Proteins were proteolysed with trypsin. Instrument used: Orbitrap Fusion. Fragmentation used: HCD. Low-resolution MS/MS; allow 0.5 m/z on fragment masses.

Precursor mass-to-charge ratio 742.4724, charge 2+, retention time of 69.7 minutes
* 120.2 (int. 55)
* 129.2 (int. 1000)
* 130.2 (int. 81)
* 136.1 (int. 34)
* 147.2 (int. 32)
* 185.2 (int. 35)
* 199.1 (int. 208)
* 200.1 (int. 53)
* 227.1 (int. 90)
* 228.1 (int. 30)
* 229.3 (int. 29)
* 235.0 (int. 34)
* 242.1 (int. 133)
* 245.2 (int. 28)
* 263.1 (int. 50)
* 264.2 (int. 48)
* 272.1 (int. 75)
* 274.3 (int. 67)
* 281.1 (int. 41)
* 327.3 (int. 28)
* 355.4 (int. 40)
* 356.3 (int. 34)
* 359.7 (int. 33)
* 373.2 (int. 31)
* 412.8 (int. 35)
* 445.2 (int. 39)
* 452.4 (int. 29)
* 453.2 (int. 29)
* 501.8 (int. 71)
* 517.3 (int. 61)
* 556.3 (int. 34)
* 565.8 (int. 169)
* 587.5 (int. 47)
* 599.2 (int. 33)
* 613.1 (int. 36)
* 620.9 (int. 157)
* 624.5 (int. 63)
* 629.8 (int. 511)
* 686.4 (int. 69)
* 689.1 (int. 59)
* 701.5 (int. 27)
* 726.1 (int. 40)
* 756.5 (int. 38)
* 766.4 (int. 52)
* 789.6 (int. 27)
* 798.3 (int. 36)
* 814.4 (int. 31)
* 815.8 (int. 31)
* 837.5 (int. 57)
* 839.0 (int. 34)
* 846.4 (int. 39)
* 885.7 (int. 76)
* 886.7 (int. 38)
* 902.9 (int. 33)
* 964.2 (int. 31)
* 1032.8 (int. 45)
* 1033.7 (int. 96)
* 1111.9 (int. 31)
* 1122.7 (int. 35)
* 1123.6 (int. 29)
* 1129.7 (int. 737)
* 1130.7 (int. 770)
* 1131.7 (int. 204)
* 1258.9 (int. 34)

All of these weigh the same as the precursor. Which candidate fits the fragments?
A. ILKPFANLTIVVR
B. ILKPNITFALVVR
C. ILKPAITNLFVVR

A
How many b and y ions does each candidate match? 17 for A, 13 for B and 14 for C.

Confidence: 99%
Marked peaks: 120.2 (imm(F)), 199.1 (a2), 227.1 (b2), 274.3 (y2), 327.3 (a3), 373.2 (y3), 452.4 (b4), 565.8 (y10^2), 587.5 (y5), 620.9 (y11-H2O^2 or y11-NH3^2), 629.8 (y11^2), 756.5 (a7), 766.4 (b7-H2O), 885.7 (y8), 886.7 (y8 13C), 1032.8 (y9), 1129.7 (y10)